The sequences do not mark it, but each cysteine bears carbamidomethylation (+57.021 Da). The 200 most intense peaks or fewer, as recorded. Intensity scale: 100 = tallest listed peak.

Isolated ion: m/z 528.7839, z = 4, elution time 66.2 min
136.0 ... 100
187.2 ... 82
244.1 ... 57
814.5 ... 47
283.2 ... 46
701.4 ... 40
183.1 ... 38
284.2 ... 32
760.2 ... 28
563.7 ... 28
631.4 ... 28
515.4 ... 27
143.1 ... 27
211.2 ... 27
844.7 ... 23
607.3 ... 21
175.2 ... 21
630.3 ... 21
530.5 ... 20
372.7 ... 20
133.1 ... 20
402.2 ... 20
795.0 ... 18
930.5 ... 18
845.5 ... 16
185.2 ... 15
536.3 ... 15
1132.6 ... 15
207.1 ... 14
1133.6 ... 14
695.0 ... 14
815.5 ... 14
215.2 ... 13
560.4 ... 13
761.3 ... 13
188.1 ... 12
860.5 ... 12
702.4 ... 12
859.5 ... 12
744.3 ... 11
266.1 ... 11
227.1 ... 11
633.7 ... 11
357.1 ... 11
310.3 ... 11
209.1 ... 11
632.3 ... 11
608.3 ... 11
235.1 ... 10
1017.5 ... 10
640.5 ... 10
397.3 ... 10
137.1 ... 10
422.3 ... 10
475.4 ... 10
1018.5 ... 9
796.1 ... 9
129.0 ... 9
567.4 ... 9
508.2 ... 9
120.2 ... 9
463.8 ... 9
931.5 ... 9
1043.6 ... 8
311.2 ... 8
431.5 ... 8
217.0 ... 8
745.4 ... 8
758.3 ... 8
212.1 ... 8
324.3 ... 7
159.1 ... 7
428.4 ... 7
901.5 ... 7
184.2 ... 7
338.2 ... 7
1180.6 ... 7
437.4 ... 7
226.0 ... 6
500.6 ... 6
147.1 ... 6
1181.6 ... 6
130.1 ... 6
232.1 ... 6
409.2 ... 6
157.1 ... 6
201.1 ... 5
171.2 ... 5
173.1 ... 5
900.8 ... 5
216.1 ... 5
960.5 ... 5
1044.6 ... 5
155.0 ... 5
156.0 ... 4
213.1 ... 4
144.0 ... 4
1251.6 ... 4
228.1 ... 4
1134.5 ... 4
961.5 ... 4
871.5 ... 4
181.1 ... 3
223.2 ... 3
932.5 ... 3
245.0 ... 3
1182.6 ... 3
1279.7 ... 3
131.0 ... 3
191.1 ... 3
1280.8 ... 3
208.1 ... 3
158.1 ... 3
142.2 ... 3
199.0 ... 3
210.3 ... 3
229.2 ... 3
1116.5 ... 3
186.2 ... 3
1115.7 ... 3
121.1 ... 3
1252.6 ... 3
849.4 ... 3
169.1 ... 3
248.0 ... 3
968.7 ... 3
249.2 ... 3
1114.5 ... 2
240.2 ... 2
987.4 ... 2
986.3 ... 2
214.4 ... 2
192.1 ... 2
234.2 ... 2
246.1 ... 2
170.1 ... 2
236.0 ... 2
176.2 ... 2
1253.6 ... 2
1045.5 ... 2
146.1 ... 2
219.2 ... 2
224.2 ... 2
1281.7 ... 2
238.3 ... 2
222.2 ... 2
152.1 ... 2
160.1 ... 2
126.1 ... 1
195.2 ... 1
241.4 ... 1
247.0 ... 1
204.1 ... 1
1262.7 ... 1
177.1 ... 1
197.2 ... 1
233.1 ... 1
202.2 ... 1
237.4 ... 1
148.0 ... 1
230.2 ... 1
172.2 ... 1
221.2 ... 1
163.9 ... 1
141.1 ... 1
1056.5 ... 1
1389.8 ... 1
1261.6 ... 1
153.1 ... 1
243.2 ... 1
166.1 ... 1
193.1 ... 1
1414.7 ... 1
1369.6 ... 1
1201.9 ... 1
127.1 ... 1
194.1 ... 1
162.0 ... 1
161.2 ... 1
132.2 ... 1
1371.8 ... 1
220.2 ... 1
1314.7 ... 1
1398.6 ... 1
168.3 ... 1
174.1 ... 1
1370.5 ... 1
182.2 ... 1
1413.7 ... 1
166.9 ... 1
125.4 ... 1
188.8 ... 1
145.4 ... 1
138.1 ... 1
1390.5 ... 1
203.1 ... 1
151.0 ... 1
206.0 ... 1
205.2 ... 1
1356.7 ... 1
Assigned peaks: y1 (175.2) | y4 (536.3) | y5 (607.3) | y6 (744.3) | y6^2 (372.7) | y7 (930.5) | y8 (1043.6) | y9 (1180.6) | y10 (1251.6) | y11^2 (695.0) | y11^3 (463.8) | y13^2 (795.0) | y14^2 (844.7) | y16^3 (633.7) | b2 (215.2) | a2 (187.2) | a4 (397.3) | a6 (567.4) | Imm-F (120.2) | Imm-W (159.1) | y5 iso1 (608.3) | y7 iso1 (931.5) | y8 iso1 (1044.6) | y9 iso1 (1181.6) | y10 iso1 (1252.6)
Candidate peptides: {"TLPLVAEHAHIWHAFVDR": "99%"}
Formula: C99H146N28O24 | Calculated mass: 2111.1065 Da | Precursor error: +0.0 ppm | Matched intensity: 22% | Bonds covered: 12 of 17 | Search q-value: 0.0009 | Neutral mass: 2111.106 Da

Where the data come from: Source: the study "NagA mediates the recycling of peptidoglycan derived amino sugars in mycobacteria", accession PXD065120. The biological source of the sample is Mycolicibacterium smegmatis. Recorded for this sample: material: whole cells; medium: Middlebrook 7H9; time: mid-exponential phase (OD600 0.8); genotype: nagA deletion mutant. Proteins were digested with trypsin. The data come from Orbitrap Fusion. Fragments were measured at unit resolution, so match them within 0.5 m/z.